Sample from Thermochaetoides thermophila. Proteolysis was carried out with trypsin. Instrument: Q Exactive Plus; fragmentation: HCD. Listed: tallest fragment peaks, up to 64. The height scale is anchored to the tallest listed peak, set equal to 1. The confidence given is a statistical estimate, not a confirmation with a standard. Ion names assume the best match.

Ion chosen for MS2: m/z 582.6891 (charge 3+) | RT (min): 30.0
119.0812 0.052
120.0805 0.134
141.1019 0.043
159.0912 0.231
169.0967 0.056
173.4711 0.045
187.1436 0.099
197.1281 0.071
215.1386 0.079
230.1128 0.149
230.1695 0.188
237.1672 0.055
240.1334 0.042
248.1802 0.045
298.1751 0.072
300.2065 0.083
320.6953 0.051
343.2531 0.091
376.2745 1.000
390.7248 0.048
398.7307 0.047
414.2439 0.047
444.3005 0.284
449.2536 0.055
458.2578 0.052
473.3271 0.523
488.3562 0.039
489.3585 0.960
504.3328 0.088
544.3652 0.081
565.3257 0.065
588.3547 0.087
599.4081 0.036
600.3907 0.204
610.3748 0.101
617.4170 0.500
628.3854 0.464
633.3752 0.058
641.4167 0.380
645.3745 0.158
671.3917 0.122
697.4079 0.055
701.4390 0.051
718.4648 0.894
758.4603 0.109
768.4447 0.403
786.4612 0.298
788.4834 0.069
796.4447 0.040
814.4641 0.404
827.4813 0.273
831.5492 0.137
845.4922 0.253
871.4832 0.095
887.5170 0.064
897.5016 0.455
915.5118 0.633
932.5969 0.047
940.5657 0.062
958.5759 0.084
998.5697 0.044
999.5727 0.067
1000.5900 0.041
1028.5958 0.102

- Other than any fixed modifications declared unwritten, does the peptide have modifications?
  Yes. Mods: a TMT 6/10/11-plex tag on the N-terminus and a TMT 6/10/11-plex tag on K11.

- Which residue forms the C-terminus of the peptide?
  The residue is lysine (K).

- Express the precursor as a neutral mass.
  1745.045 Da; that is (m/z − 1.00728) times 3.

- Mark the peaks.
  {"376.2745": "y1", "489.3585": "y2", "617.4170": "y3", "718.4648": "y4", "831.5492": "y5", "932.5969": "y6", "343.2531": "b1", "444.3005": "b2", "628.3854": "b4", "814.4641": "b5", "915.5118": "b6", "1028.5958": "b7", "599.4081": "y3-18", "600.3907": "y3-17", "701.4390": "y4-17", "610.3748": "b4-18", "897.5016": "b6-18", "887.5170": "a6", "187.1436": "internal TI-28", "197.1281": "internal TI-18", "215.1386": "internal TI", "230.1128": "internal TQ", "159.0912": "immonium W", "230.1695": "tag ion"}

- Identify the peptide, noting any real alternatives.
  - [+229.1629]-ITPSWTITQLK[+229.1629] - very high, 99%

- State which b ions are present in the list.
  b1, b2, b4, b5, b6 and b7.